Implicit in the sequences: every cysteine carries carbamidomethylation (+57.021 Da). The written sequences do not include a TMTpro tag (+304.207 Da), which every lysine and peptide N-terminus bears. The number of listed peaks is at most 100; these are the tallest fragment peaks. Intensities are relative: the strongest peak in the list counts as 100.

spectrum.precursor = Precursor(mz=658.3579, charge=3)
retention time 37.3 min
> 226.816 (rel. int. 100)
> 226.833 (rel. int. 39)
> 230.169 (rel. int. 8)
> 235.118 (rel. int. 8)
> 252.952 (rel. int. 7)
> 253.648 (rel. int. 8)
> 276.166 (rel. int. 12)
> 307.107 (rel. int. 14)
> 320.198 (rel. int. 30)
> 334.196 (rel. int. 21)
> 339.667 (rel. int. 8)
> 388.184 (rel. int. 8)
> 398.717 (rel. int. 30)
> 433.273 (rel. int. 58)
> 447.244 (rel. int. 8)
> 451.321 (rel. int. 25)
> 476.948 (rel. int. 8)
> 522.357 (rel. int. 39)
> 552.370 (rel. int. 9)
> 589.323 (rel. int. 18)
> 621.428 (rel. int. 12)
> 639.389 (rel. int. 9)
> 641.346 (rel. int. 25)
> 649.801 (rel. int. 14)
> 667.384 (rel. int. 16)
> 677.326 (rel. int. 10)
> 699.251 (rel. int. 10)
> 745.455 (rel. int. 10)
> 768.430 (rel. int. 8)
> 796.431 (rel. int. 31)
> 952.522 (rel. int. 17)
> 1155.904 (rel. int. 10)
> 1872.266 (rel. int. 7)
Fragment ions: 451.321 y1 +K | 522.357 y2 +A | 621.428 y3 +V | 952.522 y6 +SDE | 589.323 y8^2 +PQ | 433.273 b1 +Q | 667.384 b3 +PH | 334.196 b3^2 | 796.431 b4 +E | 398.717 b4^2 | 447.244 b5^2 +P | 639.389 a3 | 768.430 a4 | 235.118 int PH
Proposed peptide: QPHEPQSDEVAK
Estimated confidence: very high, 99%
Modified residues: only the fixed ones; Molecular formula: C73[13C]14H139N19[15N]4O28; Explained intensity: 47%; Cleavages seen: 8 of 11; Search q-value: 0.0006; Observed mass: 1972.052 Da; Residues the ladder does not order: P2-H3, S7-E9

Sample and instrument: Enzymatic digestion was performed using trypsin. The instrument was Orbitrap Fusion Lumos.